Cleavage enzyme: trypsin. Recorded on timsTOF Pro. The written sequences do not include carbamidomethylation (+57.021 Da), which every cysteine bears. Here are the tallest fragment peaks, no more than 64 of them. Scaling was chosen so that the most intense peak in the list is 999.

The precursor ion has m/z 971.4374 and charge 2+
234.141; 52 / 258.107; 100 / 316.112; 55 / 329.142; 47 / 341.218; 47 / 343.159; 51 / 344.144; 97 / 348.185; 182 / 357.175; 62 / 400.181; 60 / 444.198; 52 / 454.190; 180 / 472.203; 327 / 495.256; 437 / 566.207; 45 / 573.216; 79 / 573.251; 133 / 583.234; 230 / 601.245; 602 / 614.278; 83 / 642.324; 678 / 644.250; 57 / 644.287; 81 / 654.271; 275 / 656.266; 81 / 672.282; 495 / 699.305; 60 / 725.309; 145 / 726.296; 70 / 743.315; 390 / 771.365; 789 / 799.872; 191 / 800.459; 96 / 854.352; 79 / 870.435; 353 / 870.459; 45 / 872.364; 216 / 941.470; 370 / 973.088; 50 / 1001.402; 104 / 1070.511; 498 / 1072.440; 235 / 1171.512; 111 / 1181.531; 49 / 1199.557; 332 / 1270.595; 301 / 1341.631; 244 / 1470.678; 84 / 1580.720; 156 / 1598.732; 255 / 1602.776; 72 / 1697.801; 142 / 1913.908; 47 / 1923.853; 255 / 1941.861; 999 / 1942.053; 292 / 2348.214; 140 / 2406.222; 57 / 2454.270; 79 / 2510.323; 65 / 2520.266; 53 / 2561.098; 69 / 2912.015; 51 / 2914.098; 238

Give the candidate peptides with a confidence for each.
{"EDVQEAAEEAVEFFNSK": 0.99}

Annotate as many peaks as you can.
y2	234.141
QE internal	258.107
DVQ internal	343.159
b3	344.144
y3	348.185
VQE internal	357.175
QEAA internal	400.181
b4-H2O	454.190
b4	472.203
y4	495.256
a5	573.251
b5-H2O	583.234
b5	601.245
y5	642.324
a6	644.287
b6-H2O	654.271
b6	672.282
b7-H2O	725.309
b7-NH3	726.296
b7	743.315
y6	771.365
y14^2+	799.872
b8-H2O	854.352
y7	870.435
b8	872.364
y8	941.470
b9	1001.402
y9	1070.511
b10	1072.440
b11	1171.512
y10	1199.557
y11	1270.595
y12	1341.631
y13	1470.678
y14-H2O	1580.720
y14	1598.732
y15	1697.801
p	1941.861

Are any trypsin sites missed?
Count: 0.

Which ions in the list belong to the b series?
b3, b4, b5, b6, b7, b8, b9, b10 and b11.

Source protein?
Si:busm1-57f23.1 (A0A8C1K5L5, Cyprinus carpio), residues 48 to 64; number of other genes with the same peptide: 3.

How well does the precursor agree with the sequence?
The mass error is -1.9 ppm, as the calculated m/z is 971.4393.